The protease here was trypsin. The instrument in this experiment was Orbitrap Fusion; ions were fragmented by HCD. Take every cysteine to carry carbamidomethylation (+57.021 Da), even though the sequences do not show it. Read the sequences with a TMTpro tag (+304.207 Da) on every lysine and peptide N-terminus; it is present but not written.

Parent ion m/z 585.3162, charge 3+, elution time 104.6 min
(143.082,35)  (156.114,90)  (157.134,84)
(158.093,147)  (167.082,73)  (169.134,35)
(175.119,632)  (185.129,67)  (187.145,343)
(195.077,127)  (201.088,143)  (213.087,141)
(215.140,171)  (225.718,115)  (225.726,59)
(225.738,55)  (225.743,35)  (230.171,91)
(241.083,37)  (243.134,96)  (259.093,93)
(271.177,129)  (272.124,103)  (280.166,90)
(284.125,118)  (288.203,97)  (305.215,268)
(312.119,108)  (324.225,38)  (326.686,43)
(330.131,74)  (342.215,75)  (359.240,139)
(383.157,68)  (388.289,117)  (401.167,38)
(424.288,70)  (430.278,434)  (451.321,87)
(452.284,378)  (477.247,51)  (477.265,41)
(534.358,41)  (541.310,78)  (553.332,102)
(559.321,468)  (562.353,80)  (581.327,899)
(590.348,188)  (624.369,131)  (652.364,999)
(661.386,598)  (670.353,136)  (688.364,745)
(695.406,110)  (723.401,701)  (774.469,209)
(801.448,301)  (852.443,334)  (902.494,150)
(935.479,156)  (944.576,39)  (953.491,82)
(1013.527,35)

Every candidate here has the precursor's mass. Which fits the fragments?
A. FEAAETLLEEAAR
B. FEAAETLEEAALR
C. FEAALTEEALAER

Option B: FEAAETLEEAALR. Matched ions (b and y): 10 for A, 15 for B and 8 for C.

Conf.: very high, 99%
Peaks accounted for: 143.08 (int. AA) | 157.13 (int. AL-CO) | 158.09 (y1-NH3) | 175.12 (y1) | 185.13 (int. AL) | 187.15 (int. TL-CO) | 201.09 (int. EA) | 215.14 (int. TL) | 241.08 (int. EE-H2O) | 243.13 (int. LE) | 259.09 (int. EE) | 271.18 (y2-NH3) | 272.12 (int. EAA) | 280.17 (y5++) | 288.20 (y2) | 305.22 (cleaved tag) | 312.12 (int. EEA-H2O) | 330.13 (int. EEA) | 342.22 (y3-NH3) | 359.24 (y3) | 401.17 (int. EAAE) | 424.29 (a1) | 430.28 (y4) | 452.28 (b1) | 541.31 (y5-H2O) | 553.33 (a2) | 559.32 (y5) | 581.33 (b2) | 624.37 (a3) | 652.36 (b3) | 670.35 (y6-H2O) | 688.36 (y6) | 695.41 (a4) | 723.40 (b4) | 801.45 (y7) | 852.44 (b5) | 902.49 (y8) | 935.48 (b6-H2O) | 953.49 (b6) | 1013.53 (y9-H2O)